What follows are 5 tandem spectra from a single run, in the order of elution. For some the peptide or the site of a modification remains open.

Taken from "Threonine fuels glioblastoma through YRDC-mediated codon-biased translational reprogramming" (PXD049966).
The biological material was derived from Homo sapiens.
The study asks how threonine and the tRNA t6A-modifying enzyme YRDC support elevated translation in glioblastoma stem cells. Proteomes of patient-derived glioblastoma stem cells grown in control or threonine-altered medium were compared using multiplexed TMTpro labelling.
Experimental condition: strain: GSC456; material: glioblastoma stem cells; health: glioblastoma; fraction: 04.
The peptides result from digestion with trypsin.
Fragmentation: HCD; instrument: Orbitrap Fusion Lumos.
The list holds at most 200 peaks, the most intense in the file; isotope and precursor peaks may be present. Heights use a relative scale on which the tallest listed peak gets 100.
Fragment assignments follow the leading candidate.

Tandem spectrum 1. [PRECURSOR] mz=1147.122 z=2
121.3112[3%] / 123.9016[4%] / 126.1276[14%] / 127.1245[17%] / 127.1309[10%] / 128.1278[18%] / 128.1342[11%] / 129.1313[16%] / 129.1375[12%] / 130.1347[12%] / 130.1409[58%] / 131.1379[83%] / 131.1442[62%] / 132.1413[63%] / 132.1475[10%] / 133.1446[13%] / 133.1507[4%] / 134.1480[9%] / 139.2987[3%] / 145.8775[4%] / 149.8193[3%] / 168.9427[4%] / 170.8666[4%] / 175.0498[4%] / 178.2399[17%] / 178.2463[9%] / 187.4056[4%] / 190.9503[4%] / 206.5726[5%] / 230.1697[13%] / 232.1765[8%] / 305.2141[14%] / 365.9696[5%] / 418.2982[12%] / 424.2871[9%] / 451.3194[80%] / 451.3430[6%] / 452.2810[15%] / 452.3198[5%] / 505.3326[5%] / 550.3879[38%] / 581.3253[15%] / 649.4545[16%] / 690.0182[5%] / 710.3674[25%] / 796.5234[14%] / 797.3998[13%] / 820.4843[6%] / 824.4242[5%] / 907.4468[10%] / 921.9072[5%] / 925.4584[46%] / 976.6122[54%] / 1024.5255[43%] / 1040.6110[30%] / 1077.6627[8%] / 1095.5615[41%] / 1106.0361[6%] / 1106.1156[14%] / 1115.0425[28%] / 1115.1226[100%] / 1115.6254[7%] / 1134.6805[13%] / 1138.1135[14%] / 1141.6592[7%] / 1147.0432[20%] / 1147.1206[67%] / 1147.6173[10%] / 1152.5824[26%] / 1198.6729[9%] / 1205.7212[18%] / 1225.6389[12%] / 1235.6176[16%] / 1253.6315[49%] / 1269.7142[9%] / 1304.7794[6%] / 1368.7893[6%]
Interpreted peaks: y(1) +K[+304.2071] 451.3194, y(2) +V 550.3879, y(3) +V 649.4545, y(4) +F 796.5234, y(6) +PM[+15.9949] 1040.6110, y(7) +T 1141.6592, y(8) +G 1198.6729, y(9) +A 1269.7142, y(10) +V 1368.7893, b(1) +[+304.2071]-F 452.2810, b(2) +E 581.3253, b(3) +E 710.3674, b(4) +S 797.3998, b(5) +Q 925.4584, b(6) +V 1024.5255, b(7) +A 1095.5615, b(8) +G 1152.5824, b(9) +T 1253.6315, y(6)-64 976.6122, y(7)-64 1077.6627, y(8)-64 1134.6805, y(9)-64 1205.7212, y(10)-64 1304.7794, b(5)-18 907.4468, b(9)-18 1235.6176, a(1) 424.2871, a(9) 1225.6389, p-64^2 1115.1226, p-18^2 1138.1135, p^2 1147.1206, cleaved tag 305.2141, tag reporter 126.1276, tag reporter 127.1245, tag reporter 127.1309, tag reporter 128.1278, tag reporter 128.1342, tag reporter 129.1313, tag reporter 129.1375, tag reporter 130.1347, tag reporter 130.1409, tag reporter 131.1379, tag reporter 131.1442, tag reporter 132.1413, tag reporter 132.1475, tag reporter 133.1446, tag reporter 133.1507, tag reporter 134.1480, y(1) 13C 452.3198, p-64^2 13C 1115.6254, p^2 13C 1147.6173
Candidates, best first: {"[+304.2071]-FEESQVAGTPM[+15.9949]FVVK[+304.2071]": 0.98}
Modified residues: a TMTpro tag on the N-terminus, oxidation on M11 and a TMTpro tag on K15
Calculated monoisotopic mass: 2292.2321 Da
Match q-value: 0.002
Source protein: Elongation factor 2 (EEF2, P13639)
Species: Homo sapiens
Cleavage: one end was not made by the enzyme
Residues whose order the peaks leave open: P10-M11

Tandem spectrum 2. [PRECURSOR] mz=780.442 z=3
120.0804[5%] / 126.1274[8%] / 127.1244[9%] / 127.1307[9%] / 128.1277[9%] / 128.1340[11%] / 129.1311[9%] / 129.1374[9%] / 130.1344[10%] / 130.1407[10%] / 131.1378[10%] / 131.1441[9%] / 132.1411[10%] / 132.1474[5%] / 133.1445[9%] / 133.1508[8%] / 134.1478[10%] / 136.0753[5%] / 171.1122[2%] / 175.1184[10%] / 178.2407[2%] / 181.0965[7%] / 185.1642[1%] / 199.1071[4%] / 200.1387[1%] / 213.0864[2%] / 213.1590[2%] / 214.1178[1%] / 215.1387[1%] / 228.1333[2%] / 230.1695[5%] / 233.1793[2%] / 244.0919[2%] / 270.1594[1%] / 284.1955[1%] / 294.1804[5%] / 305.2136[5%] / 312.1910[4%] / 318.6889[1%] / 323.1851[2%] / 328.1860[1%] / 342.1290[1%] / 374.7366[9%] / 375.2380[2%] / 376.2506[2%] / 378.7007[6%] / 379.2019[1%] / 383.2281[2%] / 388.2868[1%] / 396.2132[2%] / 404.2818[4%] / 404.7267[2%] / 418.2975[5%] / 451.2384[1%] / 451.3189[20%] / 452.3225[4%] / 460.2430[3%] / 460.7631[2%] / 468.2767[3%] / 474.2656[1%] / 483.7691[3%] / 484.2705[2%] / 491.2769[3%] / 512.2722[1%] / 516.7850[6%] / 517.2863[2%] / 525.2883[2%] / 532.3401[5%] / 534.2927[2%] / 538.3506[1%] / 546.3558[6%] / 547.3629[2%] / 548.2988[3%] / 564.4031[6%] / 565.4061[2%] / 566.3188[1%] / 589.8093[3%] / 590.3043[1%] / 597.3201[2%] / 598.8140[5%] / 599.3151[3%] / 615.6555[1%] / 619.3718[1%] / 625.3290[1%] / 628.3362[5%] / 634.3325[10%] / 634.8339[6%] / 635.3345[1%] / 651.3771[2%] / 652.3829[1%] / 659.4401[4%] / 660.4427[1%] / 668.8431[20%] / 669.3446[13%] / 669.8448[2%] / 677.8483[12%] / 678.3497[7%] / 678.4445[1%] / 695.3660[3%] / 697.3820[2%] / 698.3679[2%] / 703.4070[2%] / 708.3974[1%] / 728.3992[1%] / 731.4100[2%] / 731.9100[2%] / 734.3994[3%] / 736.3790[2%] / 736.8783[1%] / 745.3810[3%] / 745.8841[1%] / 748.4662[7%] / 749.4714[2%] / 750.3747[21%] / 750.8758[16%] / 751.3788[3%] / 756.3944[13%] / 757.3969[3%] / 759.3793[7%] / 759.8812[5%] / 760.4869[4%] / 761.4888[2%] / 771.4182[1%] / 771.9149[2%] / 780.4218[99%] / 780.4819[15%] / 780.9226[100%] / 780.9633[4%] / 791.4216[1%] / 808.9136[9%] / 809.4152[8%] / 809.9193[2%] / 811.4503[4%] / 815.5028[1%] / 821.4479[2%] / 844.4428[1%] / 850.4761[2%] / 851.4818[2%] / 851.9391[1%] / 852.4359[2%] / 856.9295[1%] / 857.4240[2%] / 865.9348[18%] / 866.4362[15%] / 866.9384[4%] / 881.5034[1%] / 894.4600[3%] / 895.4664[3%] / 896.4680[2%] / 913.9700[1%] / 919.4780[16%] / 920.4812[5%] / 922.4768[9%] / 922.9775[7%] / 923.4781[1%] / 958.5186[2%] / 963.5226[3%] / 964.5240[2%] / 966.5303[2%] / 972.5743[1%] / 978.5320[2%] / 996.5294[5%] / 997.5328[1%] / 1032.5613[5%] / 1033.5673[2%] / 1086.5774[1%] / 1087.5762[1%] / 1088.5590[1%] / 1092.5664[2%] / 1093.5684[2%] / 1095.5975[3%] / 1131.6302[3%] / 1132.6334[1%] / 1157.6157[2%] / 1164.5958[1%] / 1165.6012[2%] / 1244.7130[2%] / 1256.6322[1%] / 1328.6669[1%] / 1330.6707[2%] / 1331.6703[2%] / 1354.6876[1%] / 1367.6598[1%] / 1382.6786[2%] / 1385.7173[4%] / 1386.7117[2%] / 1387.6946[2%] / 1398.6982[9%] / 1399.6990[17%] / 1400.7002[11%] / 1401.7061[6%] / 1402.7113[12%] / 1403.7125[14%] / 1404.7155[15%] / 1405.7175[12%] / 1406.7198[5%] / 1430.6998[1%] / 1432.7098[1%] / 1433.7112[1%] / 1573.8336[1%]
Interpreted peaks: y(1) +K[+304.2071] 451.3189, y(2) +I 564.4031, y(4) +DW[+15.9949] 881.5034, y(5) +D 996.5294, y(6) +V 1095.5975, y(6)^2 548.2988, b(1) +[+304.2071]-V 404.2818, b(2) +Q 532.3401, b(3) +S 619.3718, b(4) +D 734.3994, b(5) +G 791.4216, b(6) +Q 919.4780, b(7) +I 1032.5613, b(8) +V 1131.6302, b(9) +L 1244.7130, b(12) +VDD 1573.8336, y(3)-18 748.4662, cleaved tag 305.2136, tag reporter 126.1274, tag reporter 127.1244, tag reporter 127.1307, tag reporter 128.1277, tag reporter 128.1340, tag reporter 129.1311, tag reporter 129.1374, tag reporter 130.1344, tag reporter 130.1407, tag reporter 131.1378, tag reporter 131.1441, tag reporter 132.1411, tag reporter 132.1474, tag reporter 133.1445, tag reporter 133.1508, tag reporter 134.1478, y(1) 13C 452.3225, y(2) 13C 565.4061, y(3)-18 13C 749.4714, b(6) 13C 920.4812, y(5) 13C 997.5328, b(7) 13C 1033.5673, b(8) 13C 1132.6334
Candidates, best first: {"[+304.2071]-VQSDGQIVLVDDW[+15.9949]IK[+304.2071]": 0.75}

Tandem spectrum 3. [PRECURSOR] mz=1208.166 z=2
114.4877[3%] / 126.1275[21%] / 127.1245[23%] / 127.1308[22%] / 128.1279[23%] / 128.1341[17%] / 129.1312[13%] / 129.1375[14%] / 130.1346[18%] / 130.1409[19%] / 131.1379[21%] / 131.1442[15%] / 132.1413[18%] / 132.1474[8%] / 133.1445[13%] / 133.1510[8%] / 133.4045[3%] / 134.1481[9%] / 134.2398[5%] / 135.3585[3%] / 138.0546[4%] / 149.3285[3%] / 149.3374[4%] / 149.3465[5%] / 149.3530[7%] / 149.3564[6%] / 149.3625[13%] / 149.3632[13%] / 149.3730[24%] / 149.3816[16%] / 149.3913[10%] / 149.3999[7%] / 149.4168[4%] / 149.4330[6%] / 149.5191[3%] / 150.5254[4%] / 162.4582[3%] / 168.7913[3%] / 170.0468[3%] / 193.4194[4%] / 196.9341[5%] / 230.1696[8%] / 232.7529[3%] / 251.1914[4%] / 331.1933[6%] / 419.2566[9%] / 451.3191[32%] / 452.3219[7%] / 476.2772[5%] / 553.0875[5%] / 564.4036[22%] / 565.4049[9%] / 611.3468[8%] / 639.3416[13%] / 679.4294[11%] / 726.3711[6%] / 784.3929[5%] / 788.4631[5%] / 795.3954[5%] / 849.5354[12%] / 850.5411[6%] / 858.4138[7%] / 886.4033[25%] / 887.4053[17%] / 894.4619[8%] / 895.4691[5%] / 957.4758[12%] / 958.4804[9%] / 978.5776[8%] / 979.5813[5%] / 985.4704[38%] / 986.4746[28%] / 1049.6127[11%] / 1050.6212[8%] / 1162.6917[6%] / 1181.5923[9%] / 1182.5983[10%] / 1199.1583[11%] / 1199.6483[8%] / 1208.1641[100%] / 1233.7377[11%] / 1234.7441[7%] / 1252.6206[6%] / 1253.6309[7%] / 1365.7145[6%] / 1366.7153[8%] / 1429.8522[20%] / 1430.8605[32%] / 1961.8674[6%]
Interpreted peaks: y(1) +K[+304.2071] 451.3191, y(2) +I 564.4036, y(3) +D 679.4294, y(5) +GL 849.5354, y(6) +E 978.5776, y(7) +A 1049.6127, y(8) +L 1162.6917, y(9) +A 1233.7377, y(11) +PV 1429.8522, b(1) +[+304.2071]-N 419.2566, b(2) +G 476.2772, b(3) +Y 639.3416, b(4) +S 726.3711, b(5) +C[+57.0215] 886.4033, b(6) +V 985.4704, b(8) +PV 1181.5923, b(9) +A 1252.6206, b(10) +L 1365.7145, a(3) 611.3468, a(5) 858.4138, a(6) 957.4758, p-17^2 1199.1583, tag reporter 126.1275, tag reporter 127.1245, tag reporter 127.1308, tag reporter 128.1279, tag reporter 128.1341, tag reporter 129.1312, tag reporter 129.1375, tag reporter 130.1346, tag reporter 130.1409, tag reporter 131.1379, tag reporter 131.1442, tag reporter 132.1413, tag reporter 132.1474, tag reporter 133.1445, tag reporter 133.1510, tag reporter 134.1481, y(1) 13C 452.3219, y(2) 13C 565.4049, y(5) 13C 850.5411, b(5) 13C 887.4053, a(6) 13C 958.4804, y(6) 13C 979.5813, b(6) 13C 986.4746, y(7) 13C 1050.6212, b(8) 13C 1182.5983, y(9) 13C 1234.7441, b(9) 13C 1253.6309, b(10) 13C 1366.7153, y(11) 13C 1430.8605
Candidates, best first: {"[+304.2071]-NGYSC[+57.0215]VPVALAEGLDIK[+304.2071] via the M+1 peak": 0.99}
Modified residues: a TMTpro tag on the N-terminus, carbamidomethylation on C5 and a TMTpro tag on K17
Calculated monoisotopic mass: 2413.3172 Da
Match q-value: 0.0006
Source protein: Lysine-specific histone demethylase 1A (KDM1A, O60341)
Species: Homo sapiens
Residues whose order the peaks leave open: P7-V8, G13-L14

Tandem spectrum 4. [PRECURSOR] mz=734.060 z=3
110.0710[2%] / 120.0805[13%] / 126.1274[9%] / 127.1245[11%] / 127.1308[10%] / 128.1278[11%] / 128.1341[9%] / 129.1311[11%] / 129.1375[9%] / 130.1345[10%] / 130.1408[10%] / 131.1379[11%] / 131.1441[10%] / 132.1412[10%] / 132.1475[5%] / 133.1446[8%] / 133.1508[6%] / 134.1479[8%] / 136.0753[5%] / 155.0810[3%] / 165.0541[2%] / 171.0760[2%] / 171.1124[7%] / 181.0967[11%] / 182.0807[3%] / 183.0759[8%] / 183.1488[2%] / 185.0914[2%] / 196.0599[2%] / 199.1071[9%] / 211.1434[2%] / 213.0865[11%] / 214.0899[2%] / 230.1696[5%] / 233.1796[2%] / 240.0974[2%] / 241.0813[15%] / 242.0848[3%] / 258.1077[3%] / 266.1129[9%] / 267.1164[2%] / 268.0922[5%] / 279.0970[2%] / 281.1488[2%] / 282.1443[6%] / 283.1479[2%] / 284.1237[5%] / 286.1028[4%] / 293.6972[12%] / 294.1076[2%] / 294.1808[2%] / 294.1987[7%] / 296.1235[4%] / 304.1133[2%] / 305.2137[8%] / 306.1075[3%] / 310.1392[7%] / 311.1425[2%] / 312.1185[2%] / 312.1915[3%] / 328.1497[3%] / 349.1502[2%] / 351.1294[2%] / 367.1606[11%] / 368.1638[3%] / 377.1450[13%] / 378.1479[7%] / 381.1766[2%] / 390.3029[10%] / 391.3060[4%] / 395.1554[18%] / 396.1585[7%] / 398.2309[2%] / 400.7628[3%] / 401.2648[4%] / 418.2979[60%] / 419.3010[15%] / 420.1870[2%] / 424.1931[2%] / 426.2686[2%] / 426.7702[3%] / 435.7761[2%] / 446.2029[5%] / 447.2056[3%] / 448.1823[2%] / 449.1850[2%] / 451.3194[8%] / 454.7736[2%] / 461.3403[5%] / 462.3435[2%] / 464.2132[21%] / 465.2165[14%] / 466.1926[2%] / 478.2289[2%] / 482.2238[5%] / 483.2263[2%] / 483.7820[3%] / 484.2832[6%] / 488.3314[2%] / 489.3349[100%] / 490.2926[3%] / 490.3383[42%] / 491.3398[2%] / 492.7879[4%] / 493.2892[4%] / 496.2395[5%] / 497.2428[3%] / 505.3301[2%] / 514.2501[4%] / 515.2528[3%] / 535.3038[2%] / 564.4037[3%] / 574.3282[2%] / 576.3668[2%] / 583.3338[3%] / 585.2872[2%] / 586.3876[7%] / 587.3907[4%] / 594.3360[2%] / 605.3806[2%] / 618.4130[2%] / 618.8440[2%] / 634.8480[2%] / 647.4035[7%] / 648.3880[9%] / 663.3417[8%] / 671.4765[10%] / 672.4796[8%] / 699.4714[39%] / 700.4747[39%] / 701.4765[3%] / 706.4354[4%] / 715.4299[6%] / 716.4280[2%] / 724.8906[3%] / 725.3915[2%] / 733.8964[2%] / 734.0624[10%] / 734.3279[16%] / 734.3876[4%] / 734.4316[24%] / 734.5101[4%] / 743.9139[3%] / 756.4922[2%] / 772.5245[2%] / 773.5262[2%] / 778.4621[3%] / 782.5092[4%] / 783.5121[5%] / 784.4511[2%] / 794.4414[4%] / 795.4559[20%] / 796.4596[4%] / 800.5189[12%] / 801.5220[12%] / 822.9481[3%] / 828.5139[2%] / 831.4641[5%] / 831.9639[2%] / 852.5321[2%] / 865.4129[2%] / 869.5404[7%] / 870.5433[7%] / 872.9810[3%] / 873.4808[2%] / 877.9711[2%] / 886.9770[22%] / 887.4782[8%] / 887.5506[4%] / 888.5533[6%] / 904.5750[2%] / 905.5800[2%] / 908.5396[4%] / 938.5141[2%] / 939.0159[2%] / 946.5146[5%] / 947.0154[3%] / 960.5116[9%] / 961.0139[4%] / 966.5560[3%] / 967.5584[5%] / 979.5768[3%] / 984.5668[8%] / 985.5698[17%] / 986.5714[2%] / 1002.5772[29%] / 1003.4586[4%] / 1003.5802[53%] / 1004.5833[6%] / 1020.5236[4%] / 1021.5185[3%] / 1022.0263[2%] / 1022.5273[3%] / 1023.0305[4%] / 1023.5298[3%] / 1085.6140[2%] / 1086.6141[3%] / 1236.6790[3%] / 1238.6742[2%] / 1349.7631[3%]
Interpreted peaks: y(1) +Y 182.0807, y(2) +V 281.1488, b(2) +[+304.2071]-TE 535.3038, b(3) +L 648.3880, b(4) +F 795.4559, b(5) +I 908.5396, b(6) +A 979.5768, b(9) +AEG 1236.6790, b(10) +I 1349.7631, b(11)^2 +H 743.9139, b(12)^2 +T 794.4414, b(13)^2 +G 822.9481, b(14)^2 +Q 886.9770, b(15)^2 +F 960.5116, b(14)-18^2 877.9711, p^3 734.0624, H immonium 110.0710, F immonium 120.0805, Y immonium 136.0753, cleaved tag 305.2137, tag reporter 126.1274, tag reporter 127.1245, tag reporter 127.1308, tag reporter 128.1278, tag reporter 128.1341, tag reporter 129.1311, tag reporter 129.1375, tag reporter 130.1345, tag reporter 130.1408, tag reporter 131.1379, tag reporter 131.1441, tag reporter 132.1412, tag reporter 132.1475, tag reporter 133.1446, tag reporter 133.1508, tag reporter 134.1479, b(4) 13C 796.4596, b(14)^2 13C 887.4782, b(15)^2 13C 961.0139
Candidates, best first: {"[+304.2071]-TELFIAAEGIHTGQFVY": 0.90}
Modified residues: a TMTpro tag on the N-terminus
Calculated monoisotopic mass: 2199.1537 Da
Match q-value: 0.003
Source protein: Large ribosomal subunit protein uL2 (RPL8, P62917)
Species: Homo sapiens
Cleavage: one end was not made by the enzyme
Residues whose order the peaks leave open: T1-E2, A7-G9

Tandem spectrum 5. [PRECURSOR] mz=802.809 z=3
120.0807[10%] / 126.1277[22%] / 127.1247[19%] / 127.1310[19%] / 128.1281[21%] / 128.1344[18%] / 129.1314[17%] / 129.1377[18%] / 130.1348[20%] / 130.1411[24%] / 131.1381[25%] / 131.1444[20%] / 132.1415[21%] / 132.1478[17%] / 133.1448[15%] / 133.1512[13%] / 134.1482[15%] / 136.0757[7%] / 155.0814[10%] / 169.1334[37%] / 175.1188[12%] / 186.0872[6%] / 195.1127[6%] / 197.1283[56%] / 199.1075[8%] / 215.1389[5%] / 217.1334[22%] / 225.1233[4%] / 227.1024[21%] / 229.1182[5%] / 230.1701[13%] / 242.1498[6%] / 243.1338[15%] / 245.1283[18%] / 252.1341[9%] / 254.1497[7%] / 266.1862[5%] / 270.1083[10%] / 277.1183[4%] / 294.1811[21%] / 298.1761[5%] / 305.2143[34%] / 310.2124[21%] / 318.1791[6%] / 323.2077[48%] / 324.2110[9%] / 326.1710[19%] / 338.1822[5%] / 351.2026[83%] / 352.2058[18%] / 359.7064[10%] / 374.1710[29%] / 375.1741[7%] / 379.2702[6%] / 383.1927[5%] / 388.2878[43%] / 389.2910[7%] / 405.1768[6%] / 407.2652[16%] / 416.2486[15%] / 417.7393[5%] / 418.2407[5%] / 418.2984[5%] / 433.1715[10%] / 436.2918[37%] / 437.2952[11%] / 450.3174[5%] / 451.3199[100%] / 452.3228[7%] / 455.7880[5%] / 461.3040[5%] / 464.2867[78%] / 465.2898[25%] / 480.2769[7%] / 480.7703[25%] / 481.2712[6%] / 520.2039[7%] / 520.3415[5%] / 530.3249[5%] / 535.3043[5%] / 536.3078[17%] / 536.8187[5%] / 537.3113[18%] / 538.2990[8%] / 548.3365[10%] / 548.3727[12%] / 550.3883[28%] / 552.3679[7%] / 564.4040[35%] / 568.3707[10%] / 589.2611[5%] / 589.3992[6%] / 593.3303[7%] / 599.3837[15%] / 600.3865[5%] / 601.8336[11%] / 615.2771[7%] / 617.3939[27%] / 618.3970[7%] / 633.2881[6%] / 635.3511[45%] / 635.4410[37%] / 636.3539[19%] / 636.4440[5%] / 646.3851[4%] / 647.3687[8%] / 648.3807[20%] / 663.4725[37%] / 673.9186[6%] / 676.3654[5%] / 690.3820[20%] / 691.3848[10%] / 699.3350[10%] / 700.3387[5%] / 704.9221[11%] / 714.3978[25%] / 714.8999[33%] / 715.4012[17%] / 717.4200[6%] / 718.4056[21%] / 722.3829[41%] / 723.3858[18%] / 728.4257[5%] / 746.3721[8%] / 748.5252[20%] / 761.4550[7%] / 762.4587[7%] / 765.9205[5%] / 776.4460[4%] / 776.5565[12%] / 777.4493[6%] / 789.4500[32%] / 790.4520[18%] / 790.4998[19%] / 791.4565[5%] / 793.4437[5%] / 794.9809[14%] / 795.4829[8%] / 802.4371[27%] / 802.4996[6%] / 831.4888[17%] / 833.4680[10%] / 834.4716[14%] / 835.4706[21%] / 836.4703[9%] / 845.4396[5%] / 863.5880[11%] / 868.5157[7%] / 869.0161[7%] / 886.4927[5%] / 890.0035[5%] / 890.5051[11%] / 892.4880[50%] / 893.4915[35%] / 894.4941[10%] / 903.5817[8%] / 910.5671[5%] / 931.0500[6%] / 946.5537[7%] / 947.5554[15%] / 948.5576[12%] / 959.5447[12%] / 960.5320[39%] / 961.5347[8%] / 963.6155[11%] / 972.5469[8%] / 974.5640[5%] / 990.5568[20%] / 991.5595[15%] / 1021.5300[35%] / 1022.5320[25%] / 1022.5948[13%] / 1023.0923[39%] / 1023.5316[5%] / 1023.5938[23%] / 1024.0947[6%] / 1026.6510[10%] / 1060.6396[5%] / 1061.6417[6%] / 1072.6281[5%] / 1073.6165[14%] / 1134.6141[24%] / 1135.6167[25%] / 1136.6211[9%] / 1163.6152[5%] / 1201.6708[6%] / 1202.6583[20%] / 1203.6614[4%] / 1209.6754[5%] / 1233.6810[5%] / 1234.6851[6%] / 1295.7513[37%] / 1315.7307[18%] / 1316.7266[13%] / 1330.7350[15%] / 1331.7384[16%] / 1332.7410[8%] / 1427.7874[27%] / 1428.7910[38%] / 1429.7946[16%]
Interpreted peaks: y(1) +K[+304.2071] 451.3199, y(2) +L 564.4040, y(3) +A 635.4410, y(4) +L 748.5252, y(6) +SQ 963.6155, b(3) +[+304.2071]-N[+0.9840]VQ 647.3687, b(4) +A 718.4056, b(5) +L 831.4888, b(6) +E 960.5320, b(7) +I 1073.6165, b(8) +E 1202.6583, cleaved tag 305.2143, tag reporter 126.1277, tag reporter 127.1247, tag reporter 127.1310, tag reporter 128.1281, tag reporter 128.1344, tag reporter 129.1314, tag reporter 129.1377, tag reporter 130.1348, tag reporter 130.1411, tag reporter 131.1381, tag reporter 131.1444, tag reporter 132.1415, tag reporter 132.1478, tag reporter 133.1448, tag reporter 133.1512, tag reporter 134.1482, y(1) 13C 452.3228, y(3) 13C 636.4440, b(6) 13C 961.5347, b(8) 13C 1203.6614
Candidates, best first: {"[+304.2071]-N[+0.9840]VQALEIELQSQLALK[+304.2071]": 0.85, "[+304.2071]-NVQ[+0.9840]ALEIELQSQLALK[+304.2071]": 0.10}
Modified residues: a TMTpro tag on the N-terminus, deamidation on N1 and a TMTpro tag on K16
Calculated monoisotopic mass: 2405.4027 Da
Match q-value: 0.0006
Source protein: Keratin, type I cytoskeletal 10 (KRT10, P13645)
Species: Homo sapiens
Residues whose order the peaks leave open: N1-Q3, L9-Q10, S11-Q12